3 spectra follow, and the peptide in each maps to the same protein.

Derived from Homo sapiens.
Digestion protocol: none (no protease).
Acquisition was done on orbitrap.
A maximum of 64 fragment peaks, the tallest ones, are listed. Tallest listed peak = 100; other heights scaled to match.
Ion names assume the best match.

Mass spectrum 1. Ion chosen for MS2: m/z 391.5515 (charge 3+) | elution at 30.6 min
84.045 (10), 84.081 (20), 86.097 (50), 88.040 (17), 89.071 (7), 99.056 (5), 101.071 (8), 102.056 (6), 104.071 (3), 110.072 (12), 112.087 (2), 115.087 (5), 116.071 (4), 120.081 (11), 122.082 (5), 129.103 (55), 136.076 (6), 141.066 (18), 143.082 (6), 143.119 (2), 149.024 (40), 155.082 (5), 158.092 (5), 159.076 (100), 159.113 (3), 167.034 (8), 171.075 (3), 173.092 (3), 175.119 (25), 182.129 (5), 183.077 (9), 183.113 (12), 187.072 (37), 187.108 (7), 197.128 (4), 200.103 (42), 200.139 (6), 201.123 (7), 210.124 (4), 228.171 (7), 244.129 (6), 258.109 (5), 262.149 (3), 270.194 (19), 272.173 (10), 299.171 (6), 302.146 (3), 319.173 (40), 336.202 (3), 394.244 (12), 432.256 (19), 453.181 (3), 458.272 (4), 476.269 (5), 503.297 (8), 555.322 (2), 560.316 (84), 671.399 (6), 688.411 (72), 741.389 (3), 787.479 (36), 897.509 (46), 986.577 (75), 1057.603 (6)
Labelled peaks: 84.045 -> immonium Q-NH3, 84.081 -> immonium K-NH3, 86.097 -> immonium L/I, 88.040 -> a1, 101.071 -> immonium Q, 112.087 -> immonium R-NH3, 115.087 -> int(AA-CO), 143.082 -> int(AA), 158.092 -> y1-NH3, 159.076 -> a2, 175.119 -> y1, 187.072 -> b2, 200.103 -> int(AQ), 228.171 -> int(VK), 258.109 -> b3, 262.149 -> y2, 299.171 -> int(AQV), 302.146 -> y3-NH3, 319.173 -> y3, 394.244 -> y8(2+), 432.256 -> y4, 458.272 -> y9(2+), 503.297 -> y5, 560.316 -> y6, 688.411 -> y7, 741.389 -> b8, 787.479 -> y8, 986.577 -> y10, 1057.603 -> y11
Peptide candidates:
  DAAQVKGAIGSR: 0.99

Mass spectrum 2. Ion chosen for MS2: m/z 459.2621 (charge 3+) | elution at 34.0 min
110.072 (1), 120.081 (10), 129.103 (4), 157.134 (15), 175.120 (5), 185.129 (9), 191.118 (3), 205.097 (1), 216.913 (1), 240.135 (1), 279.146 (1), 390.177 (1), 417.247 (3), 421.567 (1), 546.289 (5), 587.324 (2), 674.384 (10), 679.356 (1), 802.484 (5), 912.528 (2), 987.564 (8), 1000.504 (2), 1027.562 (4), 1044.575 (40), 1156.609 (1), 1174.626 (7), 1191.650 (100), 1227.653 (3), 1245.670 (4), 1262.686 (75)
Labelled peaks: 120.081 -> immonium F, 157.134 -> a2, 175.120 -> y1, 185.129 -> b2, 205.097 -> int(FG), 390.177 -> int(FGGQ), 417.247 -> y3, 421.567 -> y11(3+), 546.289 -> y4, 587.324 -> y10-H2O(2+), 674.384 -> y5, 802.484 -> y6, 912.528 -> y7-H2O, 987.564 -> y8, 1027.562 -> y9-NH3, 1044.575 -> y9, 1174.626 -> y10-NH3, 1191.650 -> y10, 1245.670 -> y11-NH3, 1262.686 -> y11
Peptide candidates:
  IAFGGQKKELER: 0.99

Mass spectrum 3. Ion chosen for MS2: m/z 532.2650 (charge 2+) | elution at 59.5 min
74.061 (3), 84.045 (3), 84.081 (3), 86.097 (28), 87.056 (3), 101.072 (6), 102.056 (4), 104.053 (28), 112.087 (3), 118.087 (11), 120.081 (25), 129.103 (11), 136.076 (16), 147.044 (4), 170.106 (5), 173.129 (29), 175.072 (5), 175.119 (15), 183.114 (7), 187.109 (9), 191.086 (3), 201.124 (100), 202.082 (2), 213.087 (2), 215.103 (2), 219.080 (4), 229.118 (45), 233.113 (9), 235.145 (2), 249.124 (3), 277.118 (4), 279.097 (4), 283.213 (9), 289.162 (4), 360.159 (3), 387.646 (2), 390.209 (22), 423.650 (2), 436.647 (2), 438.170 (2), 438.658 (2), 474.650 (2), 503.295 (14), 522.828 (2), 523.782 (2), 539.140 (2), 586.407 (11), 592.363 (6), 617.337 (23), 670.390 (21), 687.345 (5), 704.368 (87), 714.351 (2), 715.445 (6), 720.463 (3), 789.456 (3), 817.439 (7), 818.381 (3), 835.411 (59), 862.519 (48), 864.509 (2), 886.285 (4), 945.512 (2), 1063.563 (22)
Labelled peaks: 74.061 -> immonium T, 86.097 -> immonium L/I, 87.056 -> immonium N, 104.053 -> immonium M, 112.087 -> immonium R-NH3, 175.119 -> y1, 191.086 -> int(MS-CO), 201.124 -> a2, 202.082 -> int(SN), 219.080 -> int(MS), 229.118 -> b2, 289.162 -> y2, 360.159 -> b3, 390.209 -> y3, 503.295 -> y4, 617.337 -> y5, 687.345 -> y6-NH3, 704.368 -> y6, 818.381 -> y7-NH3, 835.411 -> y7
Peptide candidates:
  DLMSNITNR: 0.99

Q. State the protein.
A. ATP-dependent translocase ABCB1 (ABCB1, P08183).

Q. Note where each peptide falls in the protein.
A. DLMSNITNR (87-95), IAFGGQKKELER (265-276), DAAQVKGAIGSR (821-832).

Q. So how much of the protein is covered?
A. Coverage by residue: 33 of 1280 (3%).